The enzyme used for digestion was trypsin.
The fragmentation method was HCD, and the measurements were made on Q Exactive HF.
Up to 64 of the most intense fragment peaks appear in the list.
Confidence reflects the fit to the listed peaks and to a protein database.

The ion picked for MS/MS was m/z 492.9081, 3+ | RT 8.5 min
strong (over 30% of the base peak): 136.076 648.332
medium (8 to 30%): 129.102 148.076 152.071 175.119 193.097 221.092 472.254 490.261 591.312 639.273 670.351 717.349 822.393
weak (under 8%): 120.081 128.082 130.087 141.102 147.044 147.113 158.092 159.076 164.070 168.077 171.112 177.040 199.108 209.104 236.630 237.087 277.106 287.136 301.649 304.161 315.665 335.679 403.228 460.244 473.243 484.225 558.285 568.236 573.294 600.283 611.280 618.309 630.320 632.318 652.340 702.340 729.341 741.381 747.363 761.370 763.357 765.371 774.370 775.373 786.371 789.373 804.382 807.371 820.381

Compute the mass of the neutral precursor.
(m/z − 1.00728) × 3 = 1475.702 Da.

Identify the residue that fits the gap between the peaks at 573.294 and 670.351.
The spacing comes out at 97.057. That corresponds to proline (P), residue mass 97.053.

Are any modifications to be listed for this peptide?
No modifications to list.

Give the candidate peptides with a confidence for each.
HATEEAPAPTPAER (secure, 99%)

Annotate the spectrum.
m/z 175.119: y1
m/z 670.351: y6
m/z 639.273: b6
m/z 472.254: y4
m/z 568.236: b5
m/z 304.161: y2
m/z 209.104: b2
m/z 236.630: y4^2
m/z 652.340: y6-18
m/z 573.294: y5
m/z 287.136: y2-17
m/z 335.679: y6^2
m/z 741.381: y7
m/z 611.280: a6
m/z 158.092: y1-17
m/z 807.371: b8

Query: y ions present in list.
y1, y2, y4, y5, y6 and y7.

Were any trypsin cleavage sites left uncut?
None.

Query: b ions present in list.
b2, b5, b6 and b8.

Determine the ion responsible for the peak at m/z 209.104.
The m/z 209.104 peak is b2, meaning the first 2 residues (HA), charge 1+.